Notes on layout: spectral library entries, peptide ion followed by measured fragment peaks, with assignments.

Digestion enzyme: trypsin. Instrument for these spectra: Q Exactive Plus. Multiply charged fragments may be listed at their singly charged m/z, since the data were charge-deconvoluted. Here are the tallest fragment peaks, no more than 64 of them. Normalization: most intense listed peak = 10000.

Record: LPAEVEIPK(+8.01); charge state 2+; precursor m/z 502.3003
	70.066/10000 (P immonium)
	72.082/2981 (V immonium)
	74.061/400
	84.045/322 (E-H2O immonium)
	84.081/1385
	86.097/8613 (L/I immonium)
	87.056/289
	90.095/329
	95.086/264
	97.066/432
	100.113/333
	101.060/185
	102.055/251 (E immonium)
	104.071/819
	110.072/361
	113.071/176
	115.076/270
	116.071/406
	120.081/2103
	123.081/502
	129.102/464
	136.076/1476
	137.116/313 (y1-H2O)
	141.102/874 (int. PA-CO)
	147.044/367
	147.113/230
	169.098/881 (int. PA)
	175.119/866
	183.150/777 (a2)
	184.169/321
	197.129/300
	198.186/4495
	201.124/234
	211.143/289 (b2)
	216.195/1943
	232.116/178
	234.169/159 (y2-H2O)
	237.224/157
	252.180/3210 (y2)
	282.180/189 (b3)
	298.139/1050 (int. PAE)
	299.061/207
	326.083/218
	343.113/178
	358.157/180
	413.254/184
	445.760/503 (y8(2+))
	484.259/205
	526.251/698 (int. PAEVE)
	593.379/289 (y5)
	639.338/545 (b6)
	722.419/535 (y6)
	793.455/1136 (y7)
	793.893/196
Probability correct: 0.99